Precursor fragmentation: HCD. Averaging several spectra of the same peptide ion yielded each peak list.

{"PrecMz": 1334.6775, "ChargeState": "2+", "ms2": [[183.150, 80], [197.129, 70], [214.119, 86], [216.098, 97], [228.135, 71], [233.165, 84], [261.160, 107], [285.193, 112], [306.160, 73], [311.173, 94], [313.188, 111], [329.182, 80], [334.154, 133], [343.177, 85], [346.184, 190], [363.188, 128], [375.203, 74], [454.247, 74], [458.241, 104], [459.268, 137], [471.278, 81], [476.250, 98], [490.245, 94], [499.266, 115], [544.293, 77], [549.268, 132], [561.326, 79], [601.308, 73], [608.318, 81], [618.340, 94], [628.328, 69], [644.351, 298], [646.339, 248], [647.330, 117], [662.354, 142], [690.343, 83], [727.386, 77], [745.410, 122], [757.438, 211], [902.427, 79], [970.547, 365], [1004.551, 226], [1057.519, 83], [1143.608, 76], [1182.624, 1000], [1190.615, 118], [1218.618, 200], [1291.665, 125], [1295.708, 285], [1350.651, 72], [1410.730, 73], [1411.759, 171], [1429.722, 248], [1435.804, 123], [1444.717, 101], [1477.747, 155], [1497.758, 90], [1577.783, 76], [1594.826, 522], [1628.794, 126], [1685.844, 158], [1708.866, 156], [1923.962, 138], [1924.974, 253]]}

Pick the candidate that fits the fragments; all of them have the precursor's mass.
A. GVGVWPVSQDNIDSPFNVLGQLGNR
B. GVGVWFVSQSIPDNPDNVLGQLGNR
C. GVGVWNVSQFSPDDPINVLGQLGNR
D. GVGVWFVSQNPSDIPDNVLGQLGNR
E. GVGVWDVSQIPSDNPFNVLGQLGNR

Which one? D, GVGVWFVSQNPSDIPDNVLGQLGNR. b and y ions matched in the spectrum: 8 for A, 13 for B, 11 for C, 17 for D and 8 for E.

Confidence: 99%
Fragment matches: b3 at 214.12; int(SQ) at 216.10; a4 at 285.19; int(WF-28) at 306.16; b4 at 313.19; int(WF) at 334.15; int(GVW) at 343.18; y3 at 346.18; y4 at 459.27; a5 at 471.28; int(GVWF) at 490.25; b5 at 499.27; a6 at 618.34; b6-18 at 628.33; y6 at 644.35; b6 at 646.34; b7-18 at 727.39; b7 at 745.41; y7 at 757.44; y9 at 970.55; b10-17 at 1057.52; y11 at 1182.62; y12 at 1295.71; y13 at 1410.73; y14 at 1497.76; y15-17 at 1577.78; y15 at 1594.83; y16 at 1708.87; y18 at 1923.96; y18 isotope at 1924.97